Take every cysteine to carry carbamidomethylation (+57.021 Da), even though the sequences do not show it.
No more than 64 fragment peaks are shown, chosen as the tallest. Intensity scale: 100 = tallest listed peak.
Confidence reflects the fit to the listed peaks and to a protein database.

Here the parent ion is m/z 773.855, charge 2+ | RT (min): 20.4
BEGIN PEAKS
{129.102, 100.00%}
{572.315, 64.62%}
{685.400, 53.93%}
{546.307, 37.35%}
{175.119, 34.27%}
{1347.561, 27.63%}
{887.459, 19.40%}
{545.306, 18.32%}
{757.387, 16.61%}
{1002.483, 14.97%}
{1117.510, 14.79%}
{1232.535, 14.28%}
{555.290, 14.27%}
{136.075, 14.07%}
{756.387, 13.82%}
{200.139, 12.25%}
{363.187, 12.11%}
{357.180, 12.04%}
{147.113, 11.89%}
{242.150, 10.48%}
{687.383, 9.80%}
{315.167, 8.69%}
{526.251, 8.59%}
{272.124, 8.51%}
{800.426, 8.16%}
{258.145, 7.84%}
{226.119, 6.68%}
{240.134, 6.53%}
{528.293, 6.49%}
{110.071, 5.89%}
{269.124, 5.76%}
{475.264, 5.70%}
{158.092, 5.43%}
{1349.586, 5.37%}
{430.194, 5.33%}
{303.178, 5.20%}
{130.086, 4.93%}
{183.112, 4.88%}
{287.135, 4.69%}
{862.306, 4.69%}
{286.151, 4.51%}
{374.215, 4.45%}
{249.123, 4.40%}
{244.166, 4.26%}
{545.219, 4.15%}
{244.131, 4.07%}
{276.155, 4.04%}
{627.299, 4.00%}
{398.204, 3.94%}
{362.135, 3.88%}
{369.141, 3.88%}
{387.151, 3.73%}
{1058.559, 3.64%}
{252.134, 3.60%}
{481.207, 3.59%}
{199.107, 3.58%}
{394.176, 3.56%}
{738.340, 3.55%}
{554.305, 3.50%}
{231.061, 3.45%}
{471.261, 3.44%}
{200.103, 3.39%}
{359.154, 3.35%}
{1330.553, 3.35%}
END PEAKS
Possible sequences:
  AKDDDDSDIPTAQR: confident
Calculated monoisotopic mass: 1545.6907 Da; Explained intensity: 49%; Bond coverage: 13 of 13; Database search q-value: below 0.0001; Protein: C-Jun-amino-terminal kinase-interacting protein 4 (SPAG9, O60271); Order not fixed by the main ion series: none
What each peak is: 158.092 [y1-NH3] | 175.119 [y1] | 183.112 [b2-NH3] | 199.107 [int(PT)] | 200.103 [int(AQ)] | 200.139 [b2] | 231.061 [int(DD)] | 244.131 [int(KD)] | 286.151 [y2-NH3] | 303.178 [y2] | 315.167 [b3] | 359.154 [int(KDD)] | 374.215 [y3] | 398.204 [int(PTAQ)] | 430.194 [b4] | 475.264 [y4] | 545.219 [b5] | 554.305 [y5-H2O] | 555.290 [y5-NH3] | 572.315 [y5] | 685.400 [y6] | 738.340 [y13++] | 800.426 [y7] | 862.306 [b8] | 887.459 [y8] | 1002.483 [y9] | 1117.510 [y10] | 1232.535 [y11] | 1330.553 [y12-NH3] | 1347.561 [y12]

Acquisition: The biological material was derived from Homo sapiens. Sample conditions: strain: HEK293T; material: cells; genotype: overexpression of Flag-tagged Amuc_2172; treatment: bait: Flag-Amuc_2172; extract: anti-Flag immunoprecipitation. The proteins were cleaved with trypsin. MS2 spectra: HCD, acquired on Orbitrap Fusion Lumos.